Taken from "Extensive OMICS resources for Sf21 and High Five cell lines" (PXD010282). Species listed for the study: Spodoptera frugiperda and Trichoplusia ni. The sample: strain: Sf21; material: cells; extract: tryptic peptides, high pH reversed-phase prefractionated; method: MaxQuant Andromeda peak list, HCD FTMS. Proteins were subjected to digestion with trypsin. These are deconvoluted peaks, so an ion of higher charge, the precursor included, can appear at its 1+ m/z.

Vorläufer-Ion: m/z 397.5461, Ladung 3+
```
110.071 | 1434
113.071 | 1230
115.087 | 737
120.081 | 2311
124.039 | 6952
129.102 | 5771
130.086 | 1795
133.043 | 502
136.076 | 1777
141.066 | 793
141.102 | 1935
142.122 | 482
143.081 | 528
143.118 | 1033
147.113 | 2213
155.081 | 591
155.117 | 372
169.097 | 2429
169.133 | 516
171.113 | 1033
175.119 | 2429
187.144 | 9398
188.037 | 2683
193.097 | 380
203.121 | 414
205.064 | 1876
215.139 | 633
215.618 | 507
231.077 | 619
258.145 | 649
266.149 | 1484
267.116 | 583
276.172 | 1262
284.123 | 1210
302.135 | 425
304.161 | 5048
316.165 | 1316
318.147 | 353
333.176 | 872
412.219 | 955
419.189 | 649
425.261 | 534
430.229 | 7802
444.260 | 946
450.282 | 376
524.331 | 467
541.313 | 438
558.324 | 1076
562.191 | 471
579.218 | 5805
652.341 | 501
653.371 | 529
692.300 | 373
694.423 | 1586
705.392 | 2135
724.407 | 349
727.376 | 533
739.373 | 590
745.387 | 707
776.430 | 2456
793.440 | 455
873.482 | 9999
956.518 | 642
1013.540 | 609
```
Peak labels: 147.113 = y(1) | 333.176 = y(3) | 430.229 = y(4) | 215.618 = y(4) 2+ | 558.324 = y(5) | 705.392 = y(6) | 776.430 = y(7) | 873.482 = y(8) | 171.113 = b(2) | 318.147 = b(3) | 129.102 = y(1)-H2O | 130.086 = y(1)-NH3 | 258.145 = y(2)-H2O | 412.219 = y(4)-H2O | 956.518 = y(9)-CH4SO | 1013.540 = y(10)-CH4SO | 143.118 = a(2) | 284.123 = int PGE | 316.165 = int PAF | 444.260 = int PAFK | 541.313 = int PAFKP | 120.081 = immonium F
Ranking: {"LGM[Oxidation]PAFKPGEK": "99%"}
Modifications: oxidation on M3; Molecular formula: C54H87N13O15S; Precursor error: -0.1 ppm; Precursor neutral mass: 1189.616 Da